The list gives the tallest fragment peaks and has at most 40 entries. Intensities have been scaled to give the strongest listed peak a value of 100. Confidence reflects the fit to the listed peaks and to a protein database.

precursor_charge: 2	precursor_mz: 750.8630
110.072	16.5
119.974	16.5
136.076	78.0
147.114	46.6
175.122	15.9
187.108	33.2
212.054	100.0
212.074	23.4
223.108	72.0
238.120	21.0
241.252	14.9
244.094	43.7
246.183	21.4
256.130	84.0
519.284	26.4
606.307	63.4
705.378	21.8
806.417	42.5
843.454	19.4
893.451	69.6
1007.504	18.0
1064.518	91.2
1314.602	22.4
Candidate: VSSYGNSTVSSGEVK
ID confidence: confident
Modifications: none
Theoretical neutral mass: 1499.7104 Da
Precursor error: +0.7 ppm
Share of listed intensity explained: 64%
Termini: one end was not made by the enzyme
Ions assigned:
* 136.08 = imm Y
* 147.11 = y1
* 187.11 = b2
* 246.18 = y2
* 256.13 = b3-H2O
* 519.28 = y5
* 606.31 = y6
* 705.38 = y7
* 806.42 = y8
* 893.45 = y9
* 1007.50 = y10
* 1064.52 = y11
* 1314.60 = y13

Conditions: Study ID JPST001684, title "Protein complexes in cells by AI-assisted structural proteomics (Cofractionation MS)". Taxon: Bacillus subtilis subsp. subtilis str. 168. Sample conditions: strain: 168. The proteins had been digested by trypsin. Measurements were performed with Q Exactive as the instrument.